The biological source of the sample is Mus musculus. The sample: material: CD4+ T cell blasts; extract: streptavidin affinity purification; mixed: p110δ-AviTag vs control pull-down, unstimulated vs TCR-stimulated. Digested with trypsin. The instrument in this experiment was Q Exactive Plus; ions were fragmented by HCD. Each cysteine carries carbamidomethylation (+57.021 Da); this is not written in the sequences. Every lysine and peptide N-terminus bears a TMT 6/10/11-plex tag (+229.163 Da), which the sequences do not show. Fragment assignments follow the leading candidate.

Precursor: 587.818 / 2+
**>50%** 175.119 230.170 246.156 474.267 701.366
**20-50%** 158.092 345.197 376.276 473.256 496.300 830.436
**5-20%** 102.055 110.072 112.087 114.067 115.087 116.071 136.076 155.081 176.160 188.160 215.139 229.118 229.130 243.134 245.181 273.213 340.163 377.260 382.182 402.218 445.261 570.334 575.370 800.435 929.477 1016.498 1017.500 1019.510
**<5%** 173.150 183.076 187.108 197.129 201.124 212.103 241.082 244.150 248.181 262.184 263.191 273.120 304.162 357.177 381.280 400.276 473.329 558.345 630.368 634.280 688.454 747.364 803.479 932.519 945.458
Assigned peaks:
m/z 246.156: y2
m/z 701.366: b5
m/z 175.119: y1
m/z 230.170: cleaved tag
m/z 474.267: y4
m/z 830.436: y8
m/z 158.092: y1-17
m/z 473.256: b3
m/z 345.197: b1
m/z 929.477: b7
m/z 800.435: b6
m/z 102.055: immonium E
m/z 229.130: y2-17
m/z 402.218: b2
m/z 229.118: internal LD
m/z 445.261: a3
m/z 112.087: immonium R-17
m/z 201.124: internal LD-28
m/z 357.177: internal GALD
Best hit: DGALDVEAR (very strong, 99%)
Modified residues: only the fixed ones
Monoisotopic mass: 1173.6193 Da
Measured neutral mass: 1173.621 Da